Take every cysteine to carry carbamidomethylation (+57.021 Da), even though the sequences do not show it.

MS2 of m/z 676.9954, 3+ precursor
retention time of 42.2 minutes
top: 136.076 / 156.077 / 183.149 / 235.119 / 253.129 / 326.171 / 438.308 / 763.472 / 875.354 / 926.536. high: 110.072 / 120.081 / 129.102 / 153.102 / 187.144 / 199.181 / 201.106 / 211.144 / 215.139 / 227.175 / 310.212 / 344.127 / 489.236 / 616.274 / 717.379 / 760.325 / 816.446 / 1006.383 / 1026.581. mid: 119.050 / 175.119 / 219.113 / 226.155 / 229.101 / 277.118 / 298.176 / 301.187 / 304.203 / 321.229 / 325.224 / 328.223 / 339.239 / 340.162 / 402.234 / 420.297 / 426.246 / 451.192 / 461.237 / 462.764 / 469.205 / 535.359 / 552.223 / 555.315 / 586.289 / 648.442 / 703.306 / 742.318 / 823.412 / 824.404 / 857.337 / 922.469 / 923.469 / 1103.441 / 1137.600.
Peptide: KPLVPLDYPMDGSFESPH
Est. probability: 99%
Alternative assignments: none
Modified residues: none; Elemental formula: C93H137N21O28S; Error: -0.9 ppm; Intensity explained: 70%; From protein: Cyclin-A2 (CCNA2, P20248); Position in protein: 139-156; Organism: Homo sapiens; Precursor neutral mass: 2027.964 Da; Order not fixed by the main ion series: K1-P2
Peak assignments: 110.072 imm. H, 120.081 imm. F, 136.076 imm. Y, 156.077 y1, 201.106 int. PM-CO, 211.144 b4-NH3++, 226.155 b2, 229.101 int. PM, 235.119 y2-H2O, 253.129 y2, 277.118 int. FE, 310.212 int. PLV, 321.229 b3-H2O, 326.171 int. PLD, 339.239 b3, 340.162 y3, 344.127 int. PMD, 420.297 b4-H2O, 438.308 b4, 451.192 y4-H2O, 469.205 y4, 489.236 int. PLDY, 535.359 b5, 552.223 y10++, 586.289 int. PLDYP, 616.274 y5, 648.442 b6, 703.306 y6, 742.318 y7-H2O, 760.325 y7, 763.472 b7, 857.337 y8-H2O, 875.354 y8, 926.536 b8, 1006.383 y9, 1103.441 y10, 1137.600 b10-NH3

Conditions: Species sampled: Homo sapiens. Acquired with HCD fragmentation.